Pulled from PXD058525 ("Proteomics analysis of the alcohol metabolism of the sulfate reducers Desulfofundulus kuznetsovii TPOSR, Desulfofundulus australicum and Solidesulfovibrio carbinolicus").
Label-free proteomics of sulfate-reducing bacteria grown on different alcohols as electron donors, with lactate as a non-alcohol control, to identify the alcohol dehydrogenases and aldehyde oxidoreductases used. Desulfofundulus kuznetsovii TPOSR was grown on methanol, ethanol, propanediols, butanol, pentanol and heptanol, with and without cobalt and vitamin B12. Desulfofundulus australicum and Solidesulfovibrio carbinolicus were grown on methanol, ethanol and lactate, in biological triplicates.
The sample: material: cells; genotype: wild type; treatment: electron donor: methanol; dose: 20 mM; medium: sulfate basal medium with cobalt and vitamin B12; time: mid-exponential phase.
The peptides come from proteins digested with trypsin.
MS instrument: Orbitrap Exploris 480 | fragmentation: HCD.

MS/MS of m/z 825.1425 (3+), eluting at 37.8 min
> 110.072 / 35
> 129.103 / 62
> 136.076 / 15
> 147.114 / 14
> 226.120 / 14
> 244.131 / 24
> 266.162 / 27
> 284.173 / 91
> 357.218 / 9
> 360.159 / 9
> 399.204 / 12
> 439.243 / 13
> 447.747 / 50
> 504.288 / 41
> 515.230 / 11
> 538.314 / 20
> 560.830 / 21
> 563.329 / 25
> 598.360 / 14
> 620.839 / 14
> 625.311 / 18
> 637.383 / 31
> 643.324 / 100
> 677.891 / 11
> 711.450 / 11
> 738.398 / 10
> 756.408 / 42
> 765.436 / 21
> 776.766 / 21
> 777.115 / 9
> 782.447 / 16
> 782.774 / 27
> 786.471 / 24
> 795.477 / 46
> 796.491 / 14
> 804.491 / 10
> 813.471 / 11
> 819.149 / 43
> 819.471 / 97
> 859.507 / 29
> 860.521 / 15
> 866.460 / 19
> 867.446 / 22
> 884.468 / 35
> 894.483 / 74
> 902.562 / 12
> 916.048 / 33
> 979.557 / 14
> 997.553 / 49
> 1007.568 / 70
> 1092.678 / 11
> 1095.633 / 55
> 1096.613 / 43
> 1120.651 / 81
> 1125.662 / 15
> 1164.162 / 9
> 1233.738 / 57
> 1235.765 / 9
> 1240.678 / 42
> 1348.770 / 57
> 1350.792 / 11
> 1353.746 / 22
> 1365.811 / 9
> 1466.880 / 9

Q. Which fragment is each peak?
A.
y1 +K: 147.114
y2 +H: 284.173
y3 +D: 399.204
y5 +PF: 643.324
y6 +L: 756.408
y7 +Q: 884.468
y8 +L: 997.553
y9 2+ +K: 563.329
y10 +D: 1240.678
y10 2+: 620.839
b4: 439.243
b5 +V: 538.314
b6 +V: 637.383
b7 +Q: 765.436
b8 +E: 894.483
b8 2+: 447.747
b9 +L: 1007.568
b9 2+: 504.288
b10 +L: 1120.651
b10 2+: 560.830
b11 +I: 1233.738
b12 +D: 1348.770
b14 2+ +KL: 795.477
b15 2+ +Q: 859.507
b16 2+ +L: 916.048
b19 2+ +PFD: 1095.633
b20 2+ +H: 1164.162
y1-H2O: 129.103
y2-H2O: 266.162
y5-H2O: 625.311
y6-H2O: 738.398
y7-H2O: 866.460
y7-NH3: 867.446
b14-H2O 2+: 786.471
prec-NH3 3+: 819.471
PQ internal: 226.120
DK internal: 244.131
IDK internal: 357.218
PFD internal: 360.159
imm. H: 110.072

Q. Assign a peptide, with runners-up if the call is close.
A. RGPQVVQELLIDKLQLPFDHK, probability 0.99

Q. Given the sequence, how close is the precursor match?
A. Calculation gives m/z 825.1357, hence an error of +8.2 ppm.

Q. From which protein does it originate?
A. L-aspartate oxidase (nadB, A0A4P6HL14, Solidesulfovibrio carbinolicus), residues 88 to 108.